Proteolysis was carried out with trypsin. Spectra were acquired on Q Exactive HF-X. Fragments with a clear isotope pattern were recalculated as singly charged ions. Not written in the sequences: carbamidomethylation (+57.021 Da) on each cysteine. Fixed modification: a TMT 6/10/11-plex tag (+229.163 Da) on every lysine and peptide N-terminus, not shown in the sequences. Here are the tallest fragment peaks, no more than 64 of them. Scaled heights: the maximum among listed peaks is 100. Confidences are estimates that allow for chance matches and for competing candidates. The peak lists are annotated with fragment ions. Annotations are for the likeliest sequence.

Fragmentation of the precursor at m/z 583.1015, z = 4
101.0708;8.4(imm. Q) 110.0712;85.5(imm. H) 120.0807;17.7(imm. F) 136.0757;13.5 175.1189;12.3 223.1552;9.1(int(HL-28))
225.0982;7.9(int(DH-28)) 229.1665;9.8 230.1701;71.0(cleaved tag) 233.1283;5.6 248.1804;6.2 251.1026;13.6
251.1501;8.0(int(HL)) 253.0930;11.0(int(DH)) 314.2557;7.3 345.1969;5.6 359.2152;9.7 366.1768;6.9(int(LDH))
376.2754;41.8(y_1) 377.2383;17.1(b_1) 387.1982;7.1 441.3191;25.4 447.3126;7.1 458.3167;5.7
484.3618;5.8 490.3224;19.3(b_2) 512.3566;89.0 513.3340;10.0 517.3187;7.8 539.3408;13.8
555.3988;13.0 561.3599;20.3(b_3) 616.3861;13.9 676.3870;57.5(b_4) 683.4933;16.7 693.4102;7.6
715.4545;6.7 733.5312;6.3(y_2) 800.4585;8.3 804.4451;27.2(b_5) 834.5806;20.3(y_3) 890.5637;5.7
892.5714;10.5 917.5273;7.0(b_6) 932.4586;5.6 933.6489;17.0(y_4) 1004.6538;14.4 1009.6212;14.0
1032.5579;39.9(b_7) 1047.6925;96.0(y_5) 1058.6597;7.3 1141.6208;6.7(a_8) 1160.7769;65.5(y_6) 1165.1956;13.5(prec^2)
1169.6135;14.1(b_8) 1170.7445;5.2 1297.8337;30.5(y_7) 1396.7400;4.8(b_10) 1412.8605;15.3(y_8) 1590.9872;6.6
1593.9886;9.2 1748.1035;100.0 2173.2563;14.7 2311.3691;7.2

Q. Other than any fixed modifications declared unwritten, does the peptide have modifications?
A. No modifications to list.

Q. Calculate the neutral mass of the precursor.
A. 2328.377 Da; that is (m/z − 1.00728) times 4.

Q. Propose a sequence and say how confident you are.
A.
1) FIADQLDHLNVTKK (very high)

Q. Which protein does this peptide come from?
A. Large ribosomal subunit protein mL63 (MRPL57, Q9BQC6), residues 87 to 100.

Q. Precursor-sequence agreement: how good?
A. The calculated m/z comes out at 583.1016, for an error of -0.2 ppm.

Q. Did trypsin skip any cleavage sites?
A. Missed after K13; count 1.

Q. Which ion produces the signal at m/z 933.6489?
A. At m/z 933.6489 the ion is y_4, which denotes the last 4 residues (VTKK), charge 1+.